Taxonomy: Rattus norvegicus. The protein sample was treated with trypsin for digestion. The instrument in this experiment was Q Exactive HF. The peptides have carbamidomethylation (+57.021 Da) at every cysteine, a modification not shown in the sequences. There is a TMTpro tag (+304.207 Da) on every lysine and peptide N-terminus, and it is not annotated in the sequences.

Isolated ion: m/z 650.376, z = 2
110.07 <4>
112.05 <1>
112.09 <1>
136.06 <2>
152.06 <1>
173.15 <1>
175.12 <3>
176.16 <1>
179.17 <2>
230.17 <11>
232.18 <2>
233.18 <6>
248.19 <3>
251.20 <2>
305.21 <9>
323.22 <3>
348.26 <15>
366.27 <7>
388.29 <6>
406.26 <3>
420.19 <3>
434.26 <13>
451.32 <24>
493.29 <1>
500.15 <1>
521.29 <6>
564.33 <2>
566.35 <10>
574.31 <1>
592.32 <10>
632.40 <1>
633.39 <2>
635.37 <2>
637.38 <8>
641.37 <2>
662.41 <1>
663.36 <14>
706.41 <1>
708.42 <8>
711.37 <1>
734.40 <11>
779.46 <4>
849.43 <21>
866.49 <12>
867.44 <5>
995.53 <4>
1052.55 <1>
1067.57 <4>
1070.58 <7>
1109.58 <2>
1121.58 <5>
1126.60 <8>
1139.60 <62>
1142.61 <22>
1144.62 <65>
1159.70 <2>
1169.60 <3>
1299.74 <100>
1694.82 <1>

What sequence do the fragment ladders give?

The uncharged mass of the precursor at m/z 650.376 (2+) is 1298.737 Da.

y ions, from the C-terminus, starting at water plus a proton (19.018):
y1 451.32: +432.30 = K(+304.21)
y2 566.35: +115.03 = D
y3 637.38: +71.03 = A
y4 708.42: +71.04 = A
y5 779.46: +71.04 = A
y6 866.49: +87.03 = S
Last y ion to MH+: 433.25 = E with the terminal +304.21

b series, reading in from the N-terminus, initial value a proton (1.007):
b1 434.26: +433.25 = E with the terminal +304.21
b2 521.29: +87.03 = S
b3 592.32: +71.03 = A
b4 663.36: +71.04 = A
b5 734.40: +71.04 = A
b6 849.43: +115.03 = D
MH+ less water exceeds the last b ion by 432.30, corresponding to K(+304.21)

ESAAADK matches; calculated mass 1298.733 Da.

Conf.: confident, 99%
Matched peaks: 1299.74 is precursor, 451.32 is y1, 849.43 is b6, 663.36 is b4, 434.26 is b1, 866.49 is y6, 734.40 is b5, 566.35 is y2, 592.32 is b3, 305.21 is tag ion, 637.38 is y3, 708.42 is y4, 521.29 is b2, 779.46 is y5, 406.26 is a1, 564.33 is a3, 635.37 is a4, 641.37 is precursor-H2O++, 706.41 is a5, 574.31 is b3-H2O, 493.29 is a2